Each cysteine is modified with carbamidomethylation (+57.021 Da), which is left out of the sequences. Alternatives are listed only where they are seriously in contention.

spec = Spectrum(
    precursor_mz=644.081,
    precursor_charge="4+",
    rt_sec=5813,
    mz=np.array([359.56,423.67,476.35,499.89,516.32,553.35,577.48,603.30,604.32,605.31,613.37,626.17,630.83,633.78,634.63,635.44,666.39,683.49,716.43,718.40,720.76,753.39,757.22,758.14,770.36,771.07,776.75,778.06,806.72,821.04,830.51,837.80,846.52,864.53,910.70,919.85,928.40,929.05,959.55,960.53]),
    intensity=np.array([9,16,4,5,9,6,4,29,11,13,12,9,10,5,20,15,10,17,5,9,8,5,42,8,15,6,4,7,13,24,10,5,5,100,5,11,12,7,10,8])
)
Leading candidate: GR(+10.01)HDELQSTVENVK(+8.01)DELYLSSK(+8.01), very likely
Molecular formula: C90[13C]18H175N23[15N]8O40; Theoretical neutral mass: 2572.2979 Da; Bonds covered: 6 of 21; Protein: YhaN AAA domain-containing protein (NWMN_1735, A0A0H3K8Z9); Position in protein: 577-598; Organism: Staphylococcus aureus; Observed mass: 2572.295 Da
Marked peaks: 359.56 [b6^2 or y6^2]; 423.67 [b7^2]; 476.35 [b4]; 605.31 [y5 or b5]; 718.40 [y6 or b6]; 720.76 [y12^2]; 770.36 [y13^2]; 806.72 [b14^2]; 821.04 [y14^2]; 830.51 [y7-NH3]; 846.52 [b7]; 864.53 [y15^2]; 928.40 [y16^2 or b16^2]

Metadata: The analysed material came from Staphylococcus aureus subsp. aureus str. Newman. Digestion protease: trypsin. Ion dissociation was performed by CID. Low-resolution MS/MS; allow 0.5 m/z on fragment masses.